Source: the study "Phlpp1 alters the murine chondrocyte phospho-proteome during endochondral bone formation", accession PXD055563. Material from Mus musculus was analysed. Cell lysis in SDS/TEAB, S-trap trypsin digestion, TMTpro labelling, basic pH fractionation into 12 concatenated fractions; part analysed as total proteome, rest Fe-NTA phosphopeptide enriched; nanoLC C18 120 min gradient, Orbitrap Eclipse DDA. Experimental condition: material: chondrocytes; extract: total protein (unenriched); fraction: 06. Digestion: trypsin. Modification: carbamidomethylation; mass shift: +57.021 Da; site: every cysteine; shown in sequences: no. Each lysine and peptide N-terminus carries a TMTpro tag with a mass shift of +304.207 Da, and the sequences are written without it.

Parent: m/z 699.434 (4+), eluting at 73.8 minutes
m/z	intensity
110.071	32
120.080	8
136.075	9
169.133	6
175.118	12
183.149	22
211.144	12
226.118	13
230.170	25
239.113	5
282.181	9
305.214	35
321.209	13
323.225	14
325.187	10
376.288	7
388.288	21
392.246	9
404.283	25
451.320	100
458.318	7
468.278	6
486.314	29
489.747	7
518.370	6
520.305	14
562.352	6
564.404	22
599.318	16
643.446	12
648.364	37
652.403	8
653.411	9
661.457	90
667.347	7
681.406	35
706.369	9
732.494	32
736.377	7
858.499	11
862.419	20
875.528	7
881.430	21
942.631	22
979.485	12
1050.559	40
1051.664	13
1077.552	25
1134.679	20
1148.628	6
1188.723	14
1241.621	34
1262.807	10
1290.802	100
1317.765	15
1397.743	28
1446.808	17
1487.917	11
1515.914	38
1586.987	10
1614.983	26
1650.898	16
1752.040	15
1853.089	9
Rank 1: SQQPLKPQVHTPIAPIK (firm, 99%)
Modified residues: only the fixed ones; Intensity explained: 55%; Organism: Mus musculus
What each peak is: 110.071 H immonium, 183.149 internal PL-CO, 211.144 internal PL, 226.118 internal QP, 239.113 internal HT, 282.181 internal PIA, 305.214 cleaved tag, 325.187 internal PQV, 392.246 b1, 451.320 y1, 520.305 b2, 564.404 y2, 643.446 y3-H2O, 648.364 b3, 661.457 y3, 732.494 y4, 858.499 b5, 942.631 y6, 1262.807 a6, 1290.802 b6, 1487.917 a8, 1515.914 b8, 1586.987 a9, 1614.983 b9, 1752.040 b10, 1853.089 b11